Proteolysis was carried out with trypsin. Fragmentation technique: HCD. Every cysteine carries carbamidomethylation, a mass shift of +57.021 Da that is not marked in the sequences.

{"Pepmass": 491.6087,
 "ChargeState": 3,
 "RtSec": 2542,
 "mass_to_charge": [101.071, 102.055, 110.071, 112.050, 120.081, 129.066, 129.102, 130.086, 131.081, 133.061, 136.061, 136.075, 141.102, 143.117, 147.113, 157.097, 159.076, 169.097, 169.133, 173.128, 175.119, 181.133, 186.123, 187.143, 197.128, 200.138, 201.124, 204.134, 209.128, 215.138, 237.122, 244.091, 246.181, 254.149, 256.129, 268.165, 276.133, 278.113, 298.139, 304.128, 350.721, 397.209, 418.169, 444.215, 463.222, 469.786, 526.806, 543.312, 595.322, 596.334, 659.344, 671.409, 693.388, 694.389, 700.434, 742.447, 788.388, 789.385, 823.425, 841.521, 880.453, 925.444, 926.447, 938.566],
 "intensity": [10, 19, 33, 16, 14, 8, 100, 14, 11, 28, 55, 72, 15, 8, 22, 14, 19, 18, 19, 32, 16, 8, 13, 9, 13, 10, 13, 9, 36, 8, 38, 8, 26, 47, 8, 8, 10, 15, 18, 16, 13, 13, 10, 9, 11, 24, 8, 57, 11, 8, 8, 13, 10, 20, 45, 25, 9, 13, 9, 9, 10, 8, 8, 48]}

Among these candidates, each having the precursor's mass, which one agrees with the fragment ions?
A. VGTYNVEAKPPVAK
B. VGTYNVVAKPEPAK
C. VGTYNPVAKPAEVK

C, namely VGTYNPVAKPAEVK. Tally of matched b and y ions: 5 for A, 5 for B and 10 for C.

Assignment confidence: confident, 99%
Ion assignments:
147.113	y1
246.181	y2
543.312	y5
671.409	y6
742.447	y7
841.521	y8
938.566	y9
469.786	y9++
526.806	y10++
157.097	b2
130.086	y1-NH3
129.102	a2
268.165	PVA internal
298.139	PAE internal
397.209	PAEV internal
102.055	immonium E
136.075	immonium Y